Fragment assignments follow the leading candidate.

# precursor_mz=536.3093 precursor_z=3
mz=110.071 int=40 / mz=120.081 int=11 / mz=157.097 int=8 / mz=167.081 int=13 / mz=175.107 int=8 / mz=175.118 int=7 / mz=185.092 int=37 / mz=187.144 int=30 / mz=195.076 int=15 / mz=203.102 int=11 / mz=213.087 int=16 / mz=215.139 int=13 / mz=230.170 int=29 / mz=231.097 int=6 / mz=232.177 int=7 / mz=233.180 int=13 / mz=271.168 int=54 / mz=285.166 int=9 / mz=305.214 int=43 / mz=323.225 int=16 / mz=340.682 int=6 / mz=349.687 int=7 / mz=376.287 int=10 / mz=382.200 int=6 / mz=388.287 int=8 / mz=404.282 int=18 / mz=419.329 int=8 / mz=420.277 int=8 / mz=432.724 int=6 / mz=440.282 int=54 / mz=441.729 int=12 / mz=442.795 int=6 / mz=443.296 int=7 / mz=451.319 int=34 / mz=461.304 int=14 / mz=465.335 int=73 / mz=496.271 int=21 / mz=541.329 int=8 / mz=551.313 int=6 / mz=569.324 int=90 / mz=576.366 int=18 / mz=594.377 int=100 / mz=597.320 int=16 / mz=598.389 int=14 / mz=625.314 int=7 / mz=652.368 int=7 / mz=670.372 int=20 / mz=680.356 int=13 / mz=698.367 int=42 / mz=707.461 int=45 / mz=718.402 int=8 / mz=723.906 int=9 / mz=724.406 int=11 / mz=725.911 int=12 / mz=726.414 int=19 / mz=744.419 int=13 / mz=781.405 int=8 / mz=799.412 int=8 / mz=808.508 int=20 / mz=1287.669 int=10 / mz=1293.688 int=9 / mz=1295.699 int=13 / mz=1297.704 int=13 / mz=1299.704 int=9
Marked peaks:
- y1+, 451.319
- y2+, 594.377
- y3+, 707.461
- y4+, 808.508
- b2+, 569.324
- b3+, 698.367
- b4+, 799.412
- y2-H2O+, 576.366
- b2-H2O+, 551.313
- b3-H2O+, 680.356
- b4-H2O+, 781.405
- a2+, 541.329
- a3+, 670.372
- whole tag, 305.214
Candidate peptides: {"[TMTpro]-TYETTLE[Methyl]K[TMTpro]": "high, 90%"}
PTMs: a TMTpro tag on the N-terminus, methylation on E7 and a TMTpro tag on K8 | Calculated monoisotopic mass: 1605.9111 Da | Intensity explained: 37% | Backbone bonds with an ion: 6 of 7 | Protein: Albumin (ALB, P02768) | Precursor neutral mass: 1605.906 Da | Order not shown by the fragments: T1-Y2

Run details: Species of origin: Homo sapiens. Proteolysis was carried out with trypsin. The fragmentation method was HCD, and the measurements were made on Orbitrap Exploris 480.